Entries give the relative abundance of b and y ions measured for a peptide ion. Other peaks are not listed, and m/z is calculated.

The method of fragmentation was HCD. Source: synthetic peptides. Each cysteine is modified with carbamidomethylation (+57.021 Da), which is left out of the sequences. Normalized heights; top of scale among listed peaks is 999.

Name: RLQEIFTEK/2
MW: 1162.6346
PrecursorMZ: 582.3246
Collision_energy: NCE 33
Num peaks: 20
147.1128 733 y1
264.1505 34 b4²⁺
270.1924 29 b2
276.1554 346 y2
320.6925 59 b5²⁺
377.2031 411 y3
394.2267 19 b6²⁺
398.2510 96 b3
444.7505 121 b7²⁺
509.2718 9 b8²⁺
524.2715 203 y4
527.2936 761 b4
637.3555 85 y5
640.3777 999 b5
766.3981 24 y6
787.4461 899 b6
888.4938 597 b7
894.4567 27 y7
1007.5408 38 y8
1017.5364 787 b8

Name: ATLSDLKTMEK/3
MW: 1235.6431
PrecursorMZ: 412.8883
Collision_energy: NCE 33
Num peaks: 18
147.1128 999 y1
173.0921 280 b2
276.1554 197 y2
318.6729 61 y5²⁺
365.2107 41 b7²⁺
375.2149 277 y6²⁺
407.1959 151 y3
415.7346 52 b8²⁺
432.7284 107 y7²⁺
476.2444 501 y8²⁺
508.2436 626 y4
532.7864 178 y9²⁺
583.3103 66 y10²⁺
636.3385 437 y5
729.4141 77 b7
749.4226 276 y6
864.4495 243 y7
951.4816 574 y8

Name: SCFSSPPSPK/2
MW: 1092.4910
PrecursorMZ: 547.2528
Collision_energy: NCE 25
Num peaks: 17
147.1128 15 y1
244.1656 74 y2
248.0699 609 b2
331.1976 22 y3
395.1384 117 b3
423.7214 12 y8²⁺
428.2504 30 y4
482.1704 43 b4
503.7368 97 y9²⁺
525.3031 337 y5
569.2025 21 b5
612.3351 172 y6
699.3672 483 y7
763.3079 4 b7
846.4356 999 y8
850.3400 26 b8
1006.4662 4 y9

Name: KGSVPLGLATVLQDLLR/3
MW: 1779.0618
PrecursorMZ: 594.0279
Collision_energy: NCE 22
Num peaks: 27
175.1190 117 y1
288.2030 116 y2
322.6899 108 y5²⁺
372.2242 131 b4
376.7369 140 b8²⁺
379.2320 238 y6²⁺
401.2871 69 y3
412.2554 153 b9²⁺
428.7662 66 y7²⁺
462.7793 220 b10²⁺
479.2900 86 y8²⁺
512.3135 246 b11²⁺
516.3140 578 y4
568.8555 203 b12²⁺
632.8848 76 b13²⁺
639.3824 172 b7
644.3726 999 y5
746.9403 59 b15²⁺
752.4665 270 b8
754.4639 49 y14²⁺
757.4567 971 y6
823.5036 280 b9
856.5251 230 y7
924.5513 329 b10
957.5728 258 y8
1023.6197 400 b11
1136.7037 52 b12

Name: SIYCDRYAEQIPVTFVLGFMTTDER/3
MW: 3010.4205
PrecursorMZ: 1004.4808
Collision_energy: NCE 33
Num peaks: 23
175.1190 134 y1
201.1234 108 b2
304.1616 377 y2
419.1885 50 y3
520.2361 71 y4
621.2839 126 y5
658.3212 26 y11²⁺
700.3192 152 b11²⁺
748.8456 56 b12²⁺
752.3243 165 y6
798.3798 41 b13²⁺
848.9036 33 b14²⁺
899.3928 235 y7
956.4142 999 y8
958.4088 87 b7
1069.4983 519 y9
1168.5667 143 y10
1286.5470 56 b10
1315.6351 160 y11
1399.6311 570 b11
1416.6827 195 y12
1595.7522 42 b13
1612.8040 82 y14

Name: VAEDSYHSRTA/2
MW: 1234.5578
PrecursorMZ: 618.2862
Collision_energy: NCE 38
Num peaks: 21
171.1128 804 b2
191.1026 55 y2
286.1510 293 y5²⁺
300.1554 63 b3
347.2037 158 y3
367.6826 76 y6²⁺
411.1987 226 y7²⁺
415.1823 74 b4
434.2358 777 y4
468.7121 289 y8²⁺
502.2144 42 b5
523.2385 36 b9²⁺
533.2334 350 y9²⁺
568.7520 554 y10²⁺
571.2947 999 y5
573.7623 36 b10²⁺
734.3580 429 y6
821.3900 759 y7
936.4170 710 y8
1065.4596 669 y9
1136.4967 433 y10

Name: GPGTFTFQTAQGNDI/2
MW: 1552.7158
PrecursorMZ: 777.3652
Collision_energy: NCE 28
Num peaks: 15
132.1019 300 y1
155.0815 131 b2
247.1288 999 y2
313.1506 288 b4
361.1718 135 y3
418.1932 308 y4
460.2191 340 b5
546.2518 779 y5
561.2667 359 b6
708.3351 216 b7
718.3366 425 y7
836.3937 400 b8
1008.4785 437 b10
1136.5371 369 b11
1422.6284 238 b14

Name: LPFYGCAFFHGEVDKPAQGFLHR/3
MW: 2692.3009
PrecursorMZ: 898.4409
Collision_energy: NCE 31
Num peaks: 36
175.1190 222 y1
211.1441 332 b2
312.1779 35 y2
358.2125 210 b3
425.2619 37 y3
463.2538 178 y8²⁺
521.2758 76 b4
527.3013 187 y9²⁺
572.3303 33 y4
584.8147 35 y10²⁺
620.7841 30 b10²⁺
629.3518 93 y5
634.3489 47 y11²⁺
713.8161 92 b12²⁺
727.3810 128 y13²⁺
738.3279 28 b6
757.4104 86 y6
763.3503 28 b13²⁺
795.9104 288 y14²⁺
820.8638 78 b14²⁺
869.4446 151 y15²⁺
884.9113 71 b15²⁺
925.5002 999 y8
942.9788 185 y16²⁺
978.4974 190 y17²⁺
1053.5952 303 y9
1058.5127 195 y18²⁺
1087.0234 740 y19²⁺
1103.5020 37 b9
1168.5551 795 y20²⁺
1242.0894 538 y21²⁺
1267.6906 91 y11
1290.6157 103 y22²⁺
1426.6249 35 b12
1453.7546 149 y13
1590.8136 41 y14